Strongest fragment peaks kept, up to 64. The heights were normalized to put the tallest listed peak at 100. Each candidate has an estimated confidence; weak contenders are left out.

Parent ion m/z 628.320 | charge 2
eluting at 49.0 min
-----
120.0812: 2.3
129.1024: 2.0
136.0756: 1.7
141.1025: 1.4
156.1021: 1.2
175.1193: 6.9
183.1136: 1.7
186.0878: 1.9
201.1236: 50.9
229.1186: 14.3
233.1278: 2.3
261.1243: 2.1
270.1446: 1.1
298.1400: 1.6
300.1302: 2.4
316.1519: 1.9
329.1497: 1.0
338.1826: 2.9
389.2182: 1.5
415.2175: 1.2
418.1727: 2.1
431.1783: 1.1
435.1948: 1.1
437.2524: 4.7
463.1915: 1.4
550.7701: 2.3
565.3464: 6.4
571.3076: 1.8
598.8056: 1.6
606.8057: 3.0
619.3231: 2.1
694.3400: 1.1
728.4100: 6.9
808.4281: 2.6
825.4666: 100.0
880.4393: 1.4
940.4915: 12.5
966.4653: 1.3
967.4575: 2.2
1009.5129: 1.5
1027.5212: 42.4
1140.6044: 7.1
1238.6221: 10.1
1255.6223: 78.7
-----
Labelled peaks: 175.1193: y1 +R, 338.1826: y2 +Y, 437.2524: y3 +V, 565.3464: y4 +K, 728.4100: y5 +Y, 825.4666: y6 +P, 940.4915: y7 +D, 1027.5212: y8 +S, 1140.6044: y9 +I, 229.1186: b2 +DI, 316.1519: b3 +S, 431.1783: b4 +D, 1009.5129: y8-H2O, 298.1400: b3-H2O, 201.1236: a2, 233.1278: int PY-CO, 261.1243: int PY, 389.2182: int PYK, 136.0756: immonium Y
Candidate: DISDPYKVYR (secure)
PTMs: none
Chemical formula: C57H86N14O18
Theoretical neutral mass: 1254.6245 Da
Intensity explained: 68%
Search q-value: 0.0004
Protein's organism: Homo sapiens
Measured neutral mass: 1254.625 Da
Residues whose order the peaks leave open: none

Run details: Sample from Homo sapiens. Conditions of this sample: extract: MHC class I immunoprecipitated peptides. No protease digestion was performed before the peptides were measured. Which instrument? orbitrap.